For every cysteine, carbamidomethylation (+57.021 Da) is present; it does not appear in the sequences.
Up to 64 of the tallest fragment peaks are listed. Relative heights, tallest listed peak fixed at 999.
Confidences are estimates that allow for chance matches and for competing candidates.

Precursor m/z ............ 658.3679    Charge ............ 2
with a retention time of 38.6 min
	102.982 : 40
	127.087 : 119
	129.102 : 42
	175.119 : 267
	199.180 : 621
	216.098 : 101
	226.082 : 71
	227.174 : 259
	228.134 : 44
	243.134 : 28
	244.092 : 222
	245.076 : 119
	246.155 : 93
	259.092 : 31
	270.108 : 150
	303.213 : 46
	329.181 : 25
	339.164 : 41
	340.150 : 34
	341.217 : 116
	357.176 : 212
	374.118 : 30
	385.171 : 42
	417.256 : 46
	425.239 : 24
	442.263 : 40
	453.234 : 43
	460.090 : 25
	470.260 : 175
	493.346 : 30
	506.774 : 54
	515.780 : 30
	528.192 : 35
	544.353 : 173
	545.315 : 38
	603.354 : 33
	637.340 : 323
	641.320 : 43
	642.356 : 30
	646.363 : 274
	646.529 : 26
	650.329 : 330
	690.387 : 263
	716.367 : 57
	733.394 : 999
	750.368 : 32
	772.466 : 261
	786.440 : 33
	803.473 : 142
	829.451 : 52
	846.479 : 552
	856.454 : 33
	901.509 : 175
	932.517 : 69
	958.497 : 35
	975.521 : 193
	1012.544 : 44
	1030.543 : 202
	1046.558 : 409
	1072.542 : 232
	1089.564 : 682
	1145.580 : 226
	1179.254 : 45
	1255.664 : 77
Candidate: LINELSTQK(+43.01)AR (probable, 90%)
PTMs: carbamylation on K9; Monoisotopic mass: 1314.7256 Da; Intensity explained: 59%; Cleavages seen: 9 of 10; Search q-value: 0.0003
Annotated peaks: 175.12 = y1, 246.16 = y2, 417.26 = y3, 545.32 = y4, 646.36 = y5, 733.39 = y6, 846.48 = y7, 975.52 = y8, 1089.56 = y9, 227.17 = b2, 341.22 = b3, 470.26 = b4, 716.37 = y6-NH3, 829.45 = y7-NH3, 958.50 = y8-NH3, 1072.54 = y9-NH3, 453.23 = b4-NH3, 199.18 = a2, 442.26 = a4, 216.10 = internal NE-CO, 226.08 = internal NE-H2O, 228.13 = internal IN, 243.13 = internal EL, 244.09 = internal NE, 339.16 = internal INE-H2O, 357.18 = internal INE

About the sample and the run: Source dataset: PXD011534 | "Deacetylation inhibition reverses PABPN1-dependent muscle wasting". organism=Mus musculus. Recorded for this sample: genotype: PABPN1 knockdown (shRNA); extract: acetyl-lysine peptide enrichment. Protease used: trypsin. Instrument | Q Exactive.